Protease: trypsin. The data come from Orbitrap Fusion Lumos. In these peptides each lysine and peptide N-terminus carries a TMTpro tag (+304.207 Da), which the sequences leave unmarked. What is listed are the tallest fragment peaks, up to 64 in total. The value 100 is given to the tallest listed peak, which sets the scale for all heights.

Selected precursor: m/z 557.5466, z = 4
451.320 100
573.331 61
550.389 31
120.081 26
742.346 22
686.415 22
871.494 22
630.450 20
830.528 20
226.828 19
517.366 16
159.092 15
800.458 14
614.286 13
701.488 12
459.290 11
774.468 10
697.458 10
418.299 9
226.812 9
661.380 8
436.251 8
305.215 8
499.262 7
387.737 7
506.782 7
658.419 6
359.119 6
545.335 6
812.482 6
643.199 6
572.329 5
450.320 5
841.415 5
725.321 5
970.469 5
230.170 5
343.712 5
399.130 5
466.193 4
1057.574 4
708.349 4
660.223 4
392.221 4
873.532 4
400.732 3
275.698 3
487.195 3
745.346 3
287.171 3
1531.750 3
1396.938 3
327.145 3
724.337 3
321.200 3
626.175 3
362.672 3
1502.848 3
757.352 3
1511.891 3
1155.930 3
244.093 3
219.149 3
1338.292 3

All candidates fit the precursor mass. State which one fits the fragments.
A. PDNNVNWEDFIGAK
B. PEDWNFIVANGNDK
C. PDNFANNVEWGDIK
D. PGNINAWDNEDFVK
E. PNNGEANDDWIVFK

D

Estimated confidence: high, 99%
Fragment annotation: 451.320: y1 | 550.389: y2 | 275.698: y2(2+) | 697.458: y3 | 812.482: y4 | 459.290: b2 | 573.331: b3 | 686.415: b4 | 800.458: b5 | 871.494: b6 | 1057.574: b7 | 545.335: a3 | 658.419: a4 | 244.093: int(NE) | 359.119: int(DNE) | 487.195: int(NAWD) | 120.081: immonium F | 159.092: immonium W | 305.215: intact tag